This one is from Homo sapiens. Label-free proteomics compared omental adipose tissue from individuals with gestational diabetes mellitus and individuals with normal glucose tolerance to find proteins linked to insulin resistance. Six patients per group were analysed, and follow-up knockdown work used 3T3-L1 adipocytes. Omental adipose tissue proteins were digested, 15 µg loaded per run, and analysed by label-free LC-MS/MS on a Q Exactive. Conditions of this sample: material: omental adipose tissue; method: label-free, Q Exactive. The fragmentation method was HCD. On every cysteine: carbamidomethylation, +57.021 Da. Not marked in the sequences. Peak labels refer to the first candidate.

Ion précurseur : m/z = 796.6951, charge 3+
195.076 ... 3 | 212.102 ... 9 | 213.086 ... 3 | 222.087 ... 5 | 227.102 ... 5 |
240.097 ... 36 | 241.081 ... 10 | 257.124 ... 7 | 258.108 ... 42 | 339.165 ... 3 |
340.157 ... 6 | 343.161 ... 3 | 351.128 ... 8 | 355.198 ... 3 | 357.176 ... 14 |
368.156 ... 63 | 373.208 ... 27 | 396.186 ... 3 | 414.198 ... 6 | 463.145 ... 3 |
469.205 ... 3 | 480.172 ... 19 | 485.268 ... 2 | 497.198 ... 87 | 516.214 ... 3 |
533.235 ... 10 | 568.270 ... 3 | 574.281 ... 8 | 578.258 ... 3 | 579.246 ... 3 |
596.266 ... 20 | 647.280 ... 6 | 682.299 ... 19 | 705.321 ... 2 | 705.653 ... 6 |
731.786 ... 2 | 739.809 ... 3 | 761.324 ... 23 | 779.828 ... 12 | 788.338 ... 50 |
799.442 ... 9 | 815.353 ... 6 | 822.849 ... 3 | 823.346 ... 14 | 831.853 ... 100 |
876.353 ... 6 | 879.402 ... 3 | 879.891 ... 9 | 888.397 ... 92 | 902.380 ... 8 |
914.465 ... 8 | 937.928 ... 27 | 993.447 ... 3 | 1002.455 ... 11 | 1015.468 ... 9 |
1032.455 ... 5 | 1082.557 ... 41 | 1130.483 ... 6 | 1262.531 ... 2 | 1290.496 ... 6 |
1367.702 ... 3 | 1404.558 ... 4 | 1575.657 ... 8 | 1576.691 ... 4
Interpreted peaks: y3 at 373.21; y4 at 533.24; y5 at 647.28; y6 at 761.32; y7 at 876.35; y8 at 1032.46; y10 at 1262.53; y11^2+ at 682.30; y12^2+ at 739.81; y13 at 1575.66; y13^2+ at 788.34; y14^2+ at 831.85; y15^2+ at 888.40; y16^2+ at 937.93; y17^2+ at 1002.46; b2 at 257.12; y3-H2O at 355.20; y4-NH3 at 516.21; y13-NH3^2+ at 779.83; y14-H2O^2+ at 822.85; y14-NH3^2+ at 823.35; y15-H2O^2+ at 879.40; y15-NH3^2+ at 879.89; y17-H2O^2+ at 993.45; b2-NH3 at 240.10; b3-NH3 at 368.16; b4-NH3 at 497.20; b5-NH3 at 596.27; internal-PD at 213.09; internal-PE at 227.10; internal-QE at 258.11; internal-QEV-H2O at 339.17; internal-QEV at 357.18
Ranked matches:
1) QQQEVISPDTTERN[Deamidated]NNCPEK, probability 0.90
2) QQQEVISPDTTERNN[Deamidated]NCPEK, probability 0.05
Localization is not certain.
Mods: deamidation on N14
Precursor mass error: -1.0 ppm
Cleavages seen: 15 of 19
Organism: Homo sapiens
Stretches of unproven order: T11-E12, P18-K20